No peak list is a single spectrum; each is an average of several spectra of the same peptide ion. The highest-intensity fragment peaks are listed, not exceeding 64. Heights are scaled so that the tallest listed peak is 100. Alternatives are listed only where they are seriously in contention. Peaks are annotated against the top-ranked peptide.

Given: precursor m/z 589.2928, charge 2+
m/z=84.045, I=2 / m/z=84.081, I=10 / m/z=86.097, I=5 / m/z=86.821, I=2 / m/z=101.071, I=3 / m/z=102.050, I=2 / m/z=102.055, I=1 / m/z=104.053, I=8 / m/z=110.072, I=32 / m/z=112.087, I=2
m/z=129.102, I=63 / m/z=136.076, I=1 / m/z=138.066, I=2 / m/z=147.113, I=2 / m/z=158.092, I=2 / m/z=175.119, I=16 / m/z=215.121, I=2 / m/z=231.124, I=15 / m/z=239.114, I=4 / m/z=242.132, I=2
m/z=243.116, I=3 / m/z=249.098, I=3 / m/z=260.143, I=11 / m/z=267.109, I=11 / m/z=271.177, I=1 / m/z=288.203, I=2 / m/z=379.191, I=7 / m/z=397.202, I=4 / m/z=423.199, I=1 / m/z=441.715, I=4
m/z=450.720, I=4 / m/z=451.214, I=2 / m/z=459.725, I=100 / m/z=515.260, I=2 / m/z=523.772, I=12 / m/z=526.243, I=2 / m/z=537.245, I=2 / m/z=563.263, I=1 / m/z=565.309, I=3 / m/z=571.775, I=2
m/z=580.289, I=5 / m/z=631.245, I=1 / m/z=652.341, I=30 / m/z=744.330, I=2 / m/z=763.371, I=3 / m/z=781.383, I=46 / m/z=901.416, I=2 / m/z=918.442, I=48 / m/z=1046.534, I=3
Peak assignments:
mz,ion
459.725,y7^2
918.442,y7
781.383,y6
110.072,H immonium
652.341,y5
175.119,y1
523.772,y8^2
267.109,int(HE)
260.143,b2
84.081,K-NH3 immonium
104.053,M immonium
379.191,b3-H2O
86.097,L/I immonium
580.289,precursor-H2O^2
450.720,y7-H2O^2
239.114,int(HE-CO)
397.202,b3
1046.534,y8
565.309,y4
243.116,b2-NH3
249.098,int(HE-H2O)
763.371,y6-H2O
526.243,b4
158.092,y1-NH3
901.416,y7-NH3
288.203,y2
242.132,b2-H2O
84.045,E-H2O immonium
451.214,y7-NH3^2
515.260,y8-NH3^2
112.087,R-NH3 immonium
136.076,Y immonium
102.055,E immonium
271.177,y2-NH3
Proposed peptide: MKHESNYLR
Confidence: 0.99
Protein: Sulfite reductase [NADPH] hemoprotein beta-component (cysI, P17846) | Position in protein: 21-29 | Taxon: Escherichia coli | Residues the ladder does not order: N6-Y7

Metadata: Sample: Escherichia coli. Fragmentation was carried out by HCD.